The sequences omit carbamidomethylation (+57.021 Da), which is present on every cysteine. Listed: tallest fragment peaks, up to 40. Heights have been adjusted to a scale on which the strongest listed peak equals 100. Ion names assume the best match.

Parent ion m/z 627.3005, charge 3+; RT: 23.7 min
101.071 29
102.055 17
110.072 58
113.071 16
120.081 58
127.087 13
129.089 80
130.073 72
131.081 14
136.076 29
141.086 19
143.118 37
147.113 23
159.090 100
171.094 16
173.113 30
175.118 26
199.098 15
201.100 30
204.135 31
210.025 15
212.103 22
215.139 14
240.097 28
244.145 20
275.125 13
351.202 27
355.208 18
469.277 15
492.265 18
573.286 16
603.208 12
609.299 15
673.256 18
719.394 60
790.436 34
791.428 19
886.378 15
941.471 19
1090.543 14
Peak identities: 147.113 (y1 +K), 355.208 (y3 +HA), 492.265 (y4 +H), 719.394 (y7 +GGL), 790.436 (y8 +A), 1090.543 (y10 +NW), 240.097 (b2-17), 603.208 (b5-17), 673.256 (b6-18), 886.378 (b8-18), 101.071 (a1), 110.072 (Imm-H), 159.090 (Imm-W)
First choice: QQTDM(ox)AVNWAGGLHHAK
ID confidence: 90%
Mods: oxidation on M5; Monoisotopic mass: 1878.8795 Da; Mass error: +0.1 ppm; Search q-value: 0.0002; Protein match: Histone deacetylase 2 (HDAC2, Q92769); Location: 128-144; Precursor neutral mass: 1878.880 Da; Order not fixed by the main ion series: Q1-V7, N8-W9, G11-L13, H15-A16

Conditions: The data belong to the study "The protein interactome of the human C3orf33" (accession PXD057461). Derived from Homo sapiens. Sample details: strain: U2OS; material: cells; genotype: stable expression of 3xFlag-tagged C3orf33; treatment: anti-Flag affinity purification; medium: DMEM high glucose with 10% FBS; extract: anti-Flag bead eluate (3xFlag peptide competition). Peptides were generated by digestion with trypsin. For these measurements the instrument was Q Exactive.